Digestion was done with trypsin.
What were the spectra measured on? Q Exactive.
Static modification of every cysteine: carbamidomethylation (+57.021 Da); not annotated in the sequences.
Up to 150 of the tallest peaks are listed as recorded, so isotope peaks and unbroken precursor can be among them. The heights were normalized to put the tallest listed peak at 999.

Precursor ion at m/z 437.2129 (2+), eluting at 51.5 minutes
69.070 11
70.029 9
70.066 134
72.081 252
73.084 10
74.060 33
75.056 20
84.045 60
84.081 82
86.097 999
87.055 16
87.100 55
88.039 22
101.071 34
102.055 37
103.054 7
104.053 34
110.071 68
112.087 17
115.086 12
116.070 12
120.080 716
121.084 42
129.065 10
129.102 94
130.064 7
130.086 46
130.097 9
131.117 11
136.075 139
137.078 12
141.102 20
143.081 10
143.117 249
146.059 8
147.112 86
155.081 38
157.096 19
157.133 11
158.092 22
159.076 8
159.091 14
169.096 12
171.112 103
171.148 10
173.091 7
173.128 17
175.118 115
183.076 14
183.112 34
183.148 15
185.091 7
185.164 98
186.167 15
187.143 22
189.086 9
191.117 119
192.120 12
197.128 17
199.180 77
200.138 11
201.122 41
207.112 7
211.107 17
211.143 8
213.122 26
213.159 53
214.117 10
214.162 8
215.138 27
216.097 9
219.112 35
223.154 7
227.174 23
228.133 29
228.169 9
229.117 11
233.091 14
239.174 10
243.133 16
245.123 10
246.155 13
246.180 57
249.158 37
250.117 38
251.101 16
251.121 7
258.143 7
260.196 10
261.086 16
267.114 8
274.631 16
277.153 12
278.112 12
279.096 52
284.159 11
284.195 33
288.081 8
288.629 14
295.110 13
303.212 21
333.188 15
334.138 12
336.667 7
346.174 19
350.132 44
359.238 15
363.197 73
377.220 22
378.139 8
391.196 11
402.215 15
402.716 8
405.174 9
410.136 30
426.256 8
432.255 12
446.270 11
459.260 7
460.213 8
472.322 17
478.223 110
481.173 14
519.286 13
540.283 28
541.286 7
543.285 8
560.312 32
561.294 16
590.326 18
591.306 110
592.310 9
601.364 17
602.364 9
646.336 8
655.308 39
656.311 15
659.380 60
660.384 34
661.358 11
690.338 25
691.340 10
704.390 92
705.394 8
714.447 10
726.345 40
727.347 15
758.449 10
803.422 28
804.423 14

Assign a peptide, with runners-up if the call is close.
1. FADYMVK	almost certain, 99%

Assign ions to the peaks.
ion	m/z
imm V	72.081
imm V isotope	73.084
imm K-NH3	84.081
imm D	88.039
imm M	104.053
imm F	120.080
imm F isotope	121.084
y1-H2O	129.102
y1-NH3	130.086
imm Y	136.075
imm Y isotope	137.078
y1	147.112
a2	191.117
a2 isotope	192.120
b2	219.112
y2-H2O	228.169
y2	246.180
b3	334.138
internal-ADY	350.132
y3	377.220
internal-DYM	410.136
internal-ADYM	481.173
y4	540.283
y4 isotope	541.286
y5	655.308
y5 isotope	656.311
y6	726.345
y6 isotope	727.347
Apparently also in the isolation window: IVVNLTGR, 2+, precursor 436.27. Ions: y1 175.118, b2 213.159, y3 333.188, y4 446.270, y5 560.312, y6 659.380, y7 758.449